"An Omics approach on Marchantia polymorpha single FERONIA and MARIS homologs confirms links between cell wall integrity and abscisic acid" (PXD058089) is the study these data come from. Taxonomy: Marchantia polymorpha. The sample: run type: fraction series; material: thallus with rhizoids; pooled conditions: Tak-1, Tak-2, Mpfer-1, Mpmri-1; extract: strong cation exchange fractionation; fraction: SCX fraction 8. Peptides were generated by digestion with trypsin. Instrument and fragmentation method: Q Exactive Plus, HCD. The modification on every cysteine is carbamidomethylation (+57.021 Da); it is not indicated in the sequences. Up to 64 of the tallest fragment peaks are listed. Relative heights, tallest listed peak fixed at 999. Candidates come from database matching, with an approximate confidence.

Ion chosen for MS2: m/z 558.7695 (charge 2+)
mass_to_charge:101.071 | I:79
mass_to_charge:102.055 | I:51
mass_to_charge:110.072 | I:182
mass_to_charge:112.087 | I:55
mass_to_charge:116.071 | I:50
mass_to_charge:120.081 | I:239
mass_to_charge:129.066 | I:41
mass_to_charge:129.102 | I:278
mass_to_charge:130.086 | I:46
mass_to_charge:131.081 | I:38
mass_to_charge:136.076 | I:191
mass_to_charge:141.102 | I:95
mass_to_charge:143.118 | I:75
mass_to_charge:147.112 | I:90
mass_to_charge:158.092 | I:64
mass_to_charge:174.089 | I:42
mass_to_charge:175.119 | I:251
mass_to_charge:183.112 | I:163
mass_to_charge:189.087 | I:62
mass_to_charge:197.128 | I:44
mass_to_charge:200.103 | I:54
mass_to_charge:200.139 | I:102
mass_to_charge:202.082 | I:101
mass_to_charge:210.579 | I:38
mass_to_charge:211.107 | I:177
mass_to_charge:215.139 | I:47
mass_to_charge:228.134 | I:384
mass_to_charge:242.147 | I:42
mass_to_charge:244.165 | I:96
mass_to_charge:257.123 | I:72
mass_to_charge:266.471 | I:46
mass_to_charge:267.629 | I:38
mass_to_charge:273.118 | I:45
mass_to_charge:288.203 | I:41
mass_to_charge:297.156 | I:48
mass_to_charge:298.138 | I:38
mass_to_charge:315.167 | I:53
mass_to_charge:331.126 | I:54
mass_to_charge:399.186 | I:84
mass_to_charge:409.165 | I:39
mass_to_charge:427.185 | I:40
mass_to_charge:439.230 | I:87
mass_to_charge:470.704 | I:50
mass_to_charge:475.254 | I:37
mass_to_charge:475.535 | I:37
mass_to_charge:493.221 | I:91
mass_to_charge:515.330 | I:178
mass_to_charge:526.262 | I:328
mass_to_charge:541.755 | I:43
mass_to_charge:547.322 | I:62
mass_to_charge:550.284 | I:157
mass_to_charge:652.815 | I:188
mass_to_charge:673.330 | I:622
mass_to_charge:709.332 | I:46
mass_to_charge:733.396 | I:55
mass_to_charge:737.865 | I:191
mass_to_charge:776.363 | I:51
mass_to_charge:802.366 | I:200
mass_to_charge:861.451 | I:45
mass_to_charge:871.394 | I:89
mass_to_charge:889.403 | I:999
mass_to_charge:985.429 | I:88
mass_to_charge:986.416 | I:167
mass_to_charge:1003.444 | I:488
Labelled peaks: 102.055 is imm E; 112.087 is imm R-NH3; 120.081 is imm F; 136.076 is imm Y; 158.092 is y1-NH3; 174.089 is internal-NS-CO; 175.119 is y1; 189.087 is internal-ST; 200.139 is a2; 202.082 is internal-NS; 211.107 is b2-NH3; 228.134 is b2; 297.156 is b3-H2O; 298.138 is b3-NH3; 315.167 is b3; 331.126 is internal-NSE; 427.185 is b4-NH3; 439.230 is y3; 493.221 is y8-H2O 2+; 526.262 is y4; 673.330 is y5; 802.366 is y6; 871.394 is y7-H2O; 889.403 is y7; 985.429 is y8-H2O; 986.416 is y8-NH3; 1003.444 is y8
Peptide: INSEFSTYR
Assignment confidence: 99%
Modifications: none
Chemical formula: C49H73N13O17
Monoisotopic mass: 1115.5247 Da
Precursor error: -0.3 ppm
Intensity explained: 63%
Bond coverage: 7 of 8
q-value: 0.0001
Observed mass: 1115.524 Da
Residues whose order the peaks leave open: T7-Y8